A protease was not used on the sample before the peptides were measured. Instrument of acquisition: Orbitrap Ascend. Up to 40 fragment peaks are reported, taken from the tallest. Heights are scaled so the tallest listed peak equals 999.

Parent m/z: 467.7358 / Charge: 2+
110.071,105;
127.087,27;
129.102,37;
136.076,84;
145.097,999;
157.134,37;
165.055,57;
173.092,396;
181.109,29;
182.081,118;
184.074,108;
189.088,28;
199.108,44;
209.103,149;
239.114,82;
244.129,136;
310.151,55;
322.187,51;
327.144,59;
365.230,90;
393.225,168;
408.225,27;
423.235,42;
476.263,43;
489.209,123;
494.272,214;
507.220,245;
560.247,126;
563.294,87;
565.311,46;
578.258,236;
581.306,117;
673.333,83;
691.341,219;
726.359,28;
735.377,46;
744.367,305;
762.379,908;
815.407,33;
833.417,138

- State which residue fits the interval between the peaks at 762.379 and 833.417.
  The difference is 71.038, which corresponds to alanine (A), residue mass 71.037.

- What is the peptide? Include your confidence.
  TAALAHTSY
Reliability: 99%

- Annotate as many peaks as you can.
  182.081: y1 | 507.220: y4 | 578.258: y5 | 691.341: y6 | 762.379: y7 | 833.417: y8 | 173.092: b2 | 244.129: b3 | 565.311: b6 | 489.209: y4-H2O | 560.247: y5-H2O | 673.333: y6-H2O | 744.367: y7-H2O | 815.407: y8-H2O | 735.377: b8-H2O | 145.097: a2 | 181.109: AH-CO internal | 189.088: TS internal | 209.103: AH internal | 239.114: HT internal | 310.151: AHT internal | 322.187: LAH internal | 393.225: ALAH internal | 423.235: LAHT internal | 110.071: imm. H | 136.076: imm. Y

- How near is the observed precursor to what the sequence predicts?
  Calculated m/z: 467.7351; error: +1.6 ppm.

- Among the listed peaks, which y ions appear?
  y1, y4, y5, y6, y7 and y8.

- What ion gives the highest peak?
  It is a2 at m/z 145.097: the first 2 residues (TA), charge 1+, minus CO.

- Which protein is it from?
  Mucin-12 (MUC12, Q9UKN1), residues 547 to 555.